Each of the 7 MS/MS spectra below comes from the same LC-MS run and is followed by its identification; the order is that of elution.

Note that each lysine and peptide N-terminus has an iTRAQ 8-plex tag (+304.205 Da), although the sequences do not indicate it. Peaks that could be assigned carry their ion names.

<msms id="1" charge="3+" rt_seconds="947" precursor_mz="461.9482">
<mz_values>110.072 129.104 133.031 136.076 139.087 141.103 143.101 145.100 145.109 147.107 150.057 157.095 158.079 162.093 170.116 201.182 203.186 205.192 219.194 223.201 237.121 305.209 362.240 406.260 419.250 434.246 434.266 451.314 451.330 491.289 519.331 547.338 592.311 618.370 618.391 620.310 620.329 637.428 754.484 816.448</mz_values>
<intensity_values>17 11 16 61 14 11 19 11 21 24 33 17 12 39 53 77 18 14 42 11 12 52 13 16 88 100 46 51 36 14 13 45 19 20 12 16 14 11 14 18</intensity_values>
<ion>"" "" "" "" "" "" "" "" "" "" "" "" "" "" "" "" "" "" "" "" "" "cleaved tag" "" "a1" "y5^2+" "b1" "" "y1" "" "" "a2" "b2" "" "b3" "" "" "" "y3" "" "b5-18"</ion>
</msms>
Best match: EIAESVK, probability 0.99

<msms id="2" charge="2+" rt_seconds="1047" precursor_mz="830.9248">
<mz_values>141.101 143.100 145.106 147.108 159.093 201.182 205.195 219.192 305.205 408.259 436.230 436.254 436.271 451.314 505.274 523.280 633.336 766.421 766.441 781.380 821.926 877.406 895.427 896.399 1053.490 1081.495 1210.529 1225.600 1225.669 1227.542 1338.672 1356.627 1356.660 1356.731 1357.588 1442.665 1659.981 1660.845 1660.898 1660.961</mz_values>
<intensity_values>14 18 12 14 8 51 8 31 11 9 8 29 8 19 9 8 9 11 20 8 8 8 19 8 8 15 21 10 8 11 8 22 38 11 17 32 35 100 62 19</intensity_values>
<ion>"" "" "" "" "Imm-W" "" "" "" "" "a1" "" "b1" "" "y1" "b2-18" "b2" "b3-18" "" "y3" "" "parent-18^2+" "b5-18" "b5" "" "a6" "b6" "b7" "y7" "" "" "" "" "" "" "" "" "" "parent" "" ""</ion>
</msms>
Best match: MSQEDWEK, probability 0.99

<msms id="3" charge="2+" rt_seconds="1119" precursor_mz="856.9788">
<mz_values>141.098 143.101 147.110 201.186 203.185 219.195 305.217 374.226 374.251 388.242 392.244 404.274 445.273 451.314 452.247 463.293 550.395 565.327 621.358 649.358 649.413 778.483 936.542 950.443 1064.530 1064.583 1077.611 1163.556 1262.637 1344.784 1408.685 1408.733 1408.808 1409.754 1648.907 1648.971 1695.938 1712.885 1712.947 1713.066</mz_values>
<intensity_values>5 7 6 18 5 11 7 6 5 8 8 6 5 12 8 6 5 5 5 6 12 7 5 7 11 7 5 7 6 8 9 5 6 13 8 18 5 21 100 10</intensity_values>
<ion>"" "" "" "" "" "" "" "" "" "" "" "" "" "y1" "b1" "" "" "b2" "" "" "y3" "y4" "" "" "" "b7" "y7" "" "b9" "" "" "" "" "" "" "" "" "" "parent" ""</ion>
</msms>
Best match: M[Oxidation]IAGLEEPTK, probability 0.90

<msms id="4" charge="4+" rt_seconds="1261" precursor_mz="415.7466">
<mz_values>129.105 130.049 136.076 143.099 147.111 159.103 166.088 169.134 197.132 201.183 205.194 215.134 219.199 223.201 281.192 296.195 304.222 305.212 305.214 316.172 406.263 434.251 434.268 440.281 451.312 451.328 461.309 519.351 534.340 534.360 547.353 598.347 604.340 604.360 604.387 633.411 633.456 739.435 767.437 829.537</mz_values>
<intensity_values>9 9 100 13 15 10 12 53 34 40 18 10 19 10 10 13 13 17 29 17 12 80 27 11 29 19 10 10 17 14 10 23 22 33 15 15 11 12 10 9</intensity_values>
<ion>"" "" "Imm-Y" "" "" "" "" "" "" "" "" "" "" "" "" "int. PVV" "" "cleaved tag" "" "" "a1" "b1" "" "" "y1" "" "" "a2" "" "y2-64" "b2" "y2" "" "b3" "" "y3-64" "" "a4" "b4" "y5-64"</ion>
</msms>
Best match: EIGYPVVM[Oxidation]K, probability 0.99

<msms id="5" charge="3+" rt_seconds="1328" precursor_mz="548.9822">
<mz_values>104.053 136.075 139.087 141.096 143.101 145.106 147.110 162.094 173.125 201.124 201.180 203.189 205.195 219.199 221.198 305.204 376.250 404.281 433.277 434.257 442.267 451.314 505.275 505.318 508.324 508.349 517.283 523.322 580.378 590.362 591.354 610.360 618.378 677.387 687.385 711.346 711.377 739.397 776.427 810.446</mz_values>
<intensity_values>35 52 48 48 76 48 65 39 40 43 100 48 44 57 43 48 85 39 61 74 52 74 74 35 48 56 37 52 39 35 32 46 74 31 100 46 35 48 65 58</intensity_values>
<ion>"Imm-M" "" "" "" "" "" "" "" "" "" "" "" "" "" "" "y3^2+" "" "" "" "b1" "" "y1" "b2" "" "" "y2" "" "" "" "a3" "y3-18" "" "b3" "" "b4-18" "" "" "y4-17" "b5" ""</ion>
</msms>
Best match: EALSALM[Oxidation]TGK, probability 0.99

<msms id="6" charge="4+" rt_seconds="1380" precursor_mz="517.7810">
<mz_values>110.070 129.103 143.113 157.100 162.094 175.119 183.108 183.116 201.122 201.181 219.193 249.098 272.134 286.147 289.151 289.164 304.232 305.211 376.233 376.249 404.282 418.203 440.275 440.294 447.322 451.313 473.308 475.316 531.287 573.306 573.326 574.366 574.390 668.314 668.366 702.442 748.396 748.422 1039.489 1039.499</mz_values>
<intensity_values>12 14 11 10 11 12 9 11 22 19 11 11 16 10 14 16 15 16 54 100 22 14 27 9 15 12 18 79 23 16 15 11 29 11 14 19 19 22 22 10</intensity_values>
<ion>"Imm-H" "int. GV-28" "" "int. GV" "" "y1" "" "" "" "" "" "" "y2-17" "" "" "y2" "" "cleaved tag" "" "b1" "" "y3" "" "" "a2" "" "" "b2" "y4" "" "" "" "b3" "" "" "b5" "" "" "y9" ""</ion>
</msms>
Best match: AVVAGVEVAGNEHLENR, probability 0.99

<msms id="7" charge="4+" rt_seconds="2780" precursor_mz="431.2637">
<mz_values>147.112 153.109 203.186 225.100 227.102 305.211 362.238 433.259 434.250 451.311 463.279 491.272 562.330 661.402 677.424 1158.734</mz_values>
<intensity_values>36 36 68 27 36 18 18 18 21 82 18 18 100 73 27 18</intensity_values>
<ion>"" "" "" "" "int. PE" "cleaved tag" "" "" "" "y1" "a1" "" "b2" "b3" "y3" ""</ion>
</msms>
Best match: WAVLIASPEK, probability 0.90

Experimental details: The sample comes from Thermococcus eurythermalis. Sample conditions: strain: A501; material: cells; medium: Thermococcales rich medium; time: mid-exponential phase; mixed conditions: pH 4, pH 7 (control), pH 9; genome: CP008887-CP008888. Digested with trypsin. Run on TripleTOF 5600.